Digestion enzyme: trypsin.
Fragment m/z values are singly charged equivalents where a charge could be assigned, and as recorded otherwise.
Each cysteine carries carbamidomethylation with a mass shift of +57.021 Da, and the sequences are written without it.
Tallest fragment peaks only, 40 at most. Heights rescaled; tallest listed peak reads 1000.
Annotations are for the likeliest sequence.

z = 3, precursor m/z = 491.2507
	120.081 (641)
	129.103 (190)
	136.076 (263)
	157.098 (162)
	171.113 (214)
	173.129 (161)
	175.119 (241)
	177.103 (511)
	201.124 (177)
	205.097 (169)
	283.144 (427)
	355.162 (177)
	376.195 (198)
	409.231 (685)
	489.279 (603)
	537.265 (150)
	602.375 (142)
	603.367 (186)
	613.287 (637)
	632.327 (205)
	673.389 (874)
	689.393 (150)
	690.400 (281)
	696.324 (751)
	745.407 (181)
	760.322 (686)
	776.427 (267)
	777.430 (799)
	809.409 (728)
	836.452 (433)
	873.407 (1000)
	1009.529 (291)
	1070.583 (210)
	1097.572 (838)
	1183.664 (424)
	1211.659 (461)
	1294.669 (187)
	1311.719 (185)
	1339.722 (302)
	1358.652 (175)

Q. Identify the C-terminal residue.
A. R (arginine).

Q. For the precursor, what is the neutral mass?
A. M = (m/z − 1.00728) × 3 = 1470.730 Da.

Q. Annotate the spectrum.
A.
- 175.119: y1 +R
- 409.231: y3 +PH
- 613.287: y5 +GM(ox)
- 760.322: y6 +M(ox)
- 873.407: y7 +I
- 537.265: y9++ +SI
- 1358.652: y12 +GVE
- 171.113: b2 +LG
- 696.324: y6-CH4SO
- 809.409: y7-CH4SO
- 1009.529: y9-CH4SO

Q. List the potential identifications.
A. LGVESIIM(ox)GM(ox)PHR
Estimated confidence: 99%

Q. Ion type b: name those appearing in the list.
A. b2.

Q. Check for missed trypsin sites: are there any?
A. No site was missed.

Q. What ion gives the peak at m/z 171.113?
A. m/z 171.113 = b2; the first 2 residues (LG), charge 1+.